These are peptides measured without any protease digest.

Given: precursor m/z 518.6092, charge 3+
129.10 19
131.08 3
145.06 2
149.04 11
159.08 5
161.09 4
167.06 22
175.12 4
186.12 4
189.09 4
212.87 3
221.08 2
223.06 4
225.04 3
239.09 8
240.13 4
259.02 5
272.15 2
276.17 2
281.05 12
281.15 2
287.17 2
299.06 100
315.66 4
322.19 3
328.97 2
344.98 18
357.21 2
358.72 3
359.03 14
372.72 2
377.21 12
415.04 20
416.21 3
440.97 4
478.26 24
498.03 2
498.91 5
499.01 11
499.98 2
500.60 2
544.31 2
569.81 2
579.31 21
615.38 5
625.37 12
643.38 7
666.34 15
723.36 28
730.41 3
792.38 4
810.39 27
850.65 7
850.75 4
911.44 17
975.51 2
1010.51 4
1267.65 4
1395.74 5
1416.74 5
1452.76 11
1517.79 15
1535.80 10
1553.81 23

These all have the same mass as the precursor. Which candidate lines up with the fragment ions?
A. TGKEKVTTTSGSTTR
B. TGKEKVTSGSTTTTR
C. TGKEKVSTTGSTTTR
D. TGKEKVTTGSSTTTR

The answer is B, TGKEKVTSGSTTTTR. Compare the matched b and y ions: 17 for A, 22 for B, 18 for C and 18 for D.

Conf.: 0.99
Fragment matches: 131.08 -> a2; 159.08 -> b2; 175.12 -> y1; 276.17 -> y2; 281.15 -> y5-H2O(2+); 287.17 -> b3; 322.19 -> b6(2+); 357.21 -> int(EKV); 372.72 -> b7(2+); 377.21 -> y3; 416.21 -> b4; 478.26 -> y4; 544.31 -> b5; 569.81 -> y11(2+); 579.31 -> y5; 615.38 -> a6; 625.37 -> b6-H2O; 643.38 -> b6; 666.34 -> y6; 723.36 -> y7; 792.38 -> y8-H2O; 810.39 -> y8; 911.44 -> y9; 975.51 -> b10; 1010.51 -> y10; 1267.65 -> y12; 1395.74 -> y13; 1452.76 -> y14; 1553.81 -> prec